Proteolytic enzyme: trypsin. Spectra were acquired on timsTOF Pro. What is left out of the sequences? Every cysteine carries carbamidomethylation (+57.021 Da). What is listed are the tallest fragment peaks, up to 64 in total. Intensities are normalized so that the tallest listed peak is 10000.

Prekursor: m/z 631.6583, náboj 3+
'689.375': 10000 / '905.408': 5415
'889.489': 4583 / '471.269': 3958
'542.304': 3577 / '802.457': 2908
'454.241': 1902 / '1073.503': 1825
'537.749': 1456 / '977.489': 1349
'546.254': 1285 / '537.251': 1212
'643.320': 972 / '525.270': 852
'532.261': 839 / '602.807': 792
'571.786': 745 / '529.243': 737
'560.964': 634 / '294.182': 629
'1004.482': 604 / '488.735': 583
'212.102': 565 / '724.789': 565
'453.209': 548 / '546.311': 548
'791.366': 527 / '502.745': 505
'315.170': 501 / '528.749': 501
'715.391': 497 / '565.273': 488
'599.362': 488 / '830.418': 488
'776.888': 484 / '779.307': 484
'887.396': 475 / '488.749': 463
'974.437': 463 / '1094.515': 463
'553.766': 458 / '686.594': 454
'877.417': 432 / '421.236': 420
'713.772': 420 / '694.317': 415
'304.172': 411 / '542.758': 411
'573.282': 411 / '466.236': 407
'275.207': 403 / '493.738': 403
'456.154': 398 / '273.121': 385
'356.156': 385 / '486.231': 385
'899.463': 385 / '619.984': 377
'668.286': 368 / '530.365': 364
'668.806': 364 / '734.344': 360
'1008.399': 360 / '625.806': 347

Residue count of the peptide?
The peptide has 17 residues.

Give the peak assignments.
471.269 is y4 | 542.304 is y5 | 689.375 is y6 | 802.457 is y7 | 889.489 is y8 | 734.344 is b6 | 791.366 is b7 | 905.408 is b8 | 453.209 is b8^2 | 1004.482 is b9 | 502.745 is b9^2 | 546.254 is b10^2 | 602.807 is b11^2 | 454.241 is y4-NH3 | 525.270 is y5-NH3 | 887.396 is b8-H2O | 493.738 is b9-H2O^2 | 1073.503 is b10-H2O | 537.251 is b10-H2O^2 | 537.749 is b10-NH3^2 | 877.417 is a8 | 273.121 is TGN internal | 486.231 is DDRV internal

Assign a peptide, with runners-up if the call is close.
{"FDDRVTGNVSLFAPQAR": "99%"}